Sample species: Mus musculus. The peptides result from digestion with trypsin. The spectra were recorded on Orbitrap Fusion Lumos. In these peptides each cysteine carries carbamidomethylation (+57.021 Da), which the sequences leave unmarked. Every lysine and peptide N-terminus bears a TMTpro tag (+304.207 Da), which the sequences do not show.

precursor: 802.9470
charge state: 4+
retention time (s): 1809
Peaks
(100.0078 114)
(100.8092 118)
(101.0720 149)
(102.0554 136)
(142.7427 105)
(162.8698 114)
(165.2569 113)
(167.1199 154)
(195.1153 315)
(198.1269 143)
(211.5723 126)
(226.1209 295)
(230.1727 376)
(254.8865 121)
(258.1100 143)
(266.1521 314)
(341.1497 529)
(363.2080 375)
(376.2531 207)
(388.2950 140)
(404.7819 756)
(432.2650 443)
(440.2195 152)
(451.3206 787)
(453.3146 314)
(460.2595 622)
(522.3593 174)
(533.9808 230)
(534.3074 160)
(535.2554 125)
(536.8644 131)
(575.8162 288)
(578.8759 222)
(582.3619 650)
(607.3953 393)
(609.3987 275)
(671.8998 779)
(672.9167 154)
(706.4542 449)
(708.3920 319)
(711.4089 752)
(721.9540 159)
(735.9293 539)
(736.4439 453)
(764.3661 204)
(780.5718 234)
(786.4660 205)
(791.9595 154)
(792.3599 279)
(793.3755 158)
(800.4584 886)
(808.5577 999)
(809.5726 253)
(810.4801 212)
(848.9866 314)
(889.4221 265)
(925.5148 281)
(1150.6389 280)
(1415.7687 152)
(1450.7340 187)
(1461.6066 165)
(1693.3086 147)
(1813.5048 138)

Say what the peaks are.
451.3206 is y1 | 582.3619 is y2 | 711.4089 is y3 | 810.4801 is y4 | 925.5148 is y5 | 1150.6389 is y7 | 575.8162 is y7++ | 1415.7687 is y10 | 708.3920 is y10++ | 376.2531 is b1 | 808.5577 is b2 | 404.7819 is b2++ | 453.3146 is b3++ | 578.8759 is b6++ | 607.3953 is b7++ | 671.8998 is b8++ | 735.9293 is b9++ | 800.4584 is b10++ | 848.9866 is b11++ | 791.9595 is b10-NH3++ | 780.5718 is a2 | 167.1199 is internal-PP-CO | 195.1153 is internal-PP | 198.1269 is internal-PQ-CO | 226.1209 is internal-PQ | 258.1100 is internal-EQ | 266.1521 is internal-PPA | 341.1497 is internal-PQD | 363.2080 is internal-PPPA | 440.2195 is internal-PQDV | 460.2595 is internal-PPPPA | 535.2554 is internal-PPPGGE | 101.0720 is Imm-Q | 102.0554 is Imm-E

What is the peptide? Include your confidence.
AKPPPGGEQEPPPPAPQDVEMK
Confidence in the match: 0.99
Competing matches: -

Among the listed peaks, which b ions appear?
b1, b2, b3, b6, b7, b8, b9, b10 and b11.